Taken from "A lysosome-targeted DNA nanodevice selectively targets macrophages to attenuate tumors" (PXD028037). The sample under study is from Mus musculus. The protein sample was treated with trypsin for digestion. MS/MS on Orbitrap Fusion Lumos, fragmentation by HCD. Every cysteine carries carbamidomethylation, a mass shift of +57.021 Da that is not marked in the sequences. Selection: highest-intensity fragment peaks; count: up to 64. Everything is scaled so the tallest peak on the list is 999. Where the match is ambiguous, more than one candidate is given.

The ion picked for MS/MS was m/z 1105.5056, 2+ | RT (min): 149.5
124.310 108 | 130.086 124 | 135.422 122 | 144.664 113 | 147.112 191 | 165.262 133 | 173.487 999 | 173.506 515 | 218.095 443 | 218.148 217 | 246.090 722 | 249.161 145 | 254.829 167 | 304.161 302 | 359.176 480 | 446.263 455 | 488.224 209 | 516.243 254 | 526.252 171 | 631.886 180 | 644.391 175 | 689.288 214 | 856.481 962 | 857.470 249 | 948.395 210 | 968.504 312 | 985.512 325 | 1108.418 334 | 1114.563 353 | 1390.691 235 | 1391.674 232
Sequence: NMIENSMFEEEPDVVDLAK
P(correct): 99%
Other possibilities: -
Theoretical neutral mass: 2208.9919 Da
Mass error: +2.2 ppm
Intensity explained: 58%
Bonds covered: 12 of 18
Residues the ladder does not order: N1-M2, N5-S6, F8-E9, P12-D13, D16-L17
Peak identities: 130.086 y_1-17 | 147.112 y_1 | 218.095 a_2 | 218.148 y_2 | 246.090 b_2 | 359.176 b_3 | 446.263 y_4 | 488.224 b_4 | 526.252 internal-PDVVD | 644.391 y_6 | 689.288 b_6 | 856.481 y_8 | 968.504 y_9-17 | 985.512 y_9 | 1114.563 y_10 | 1390.691 y_12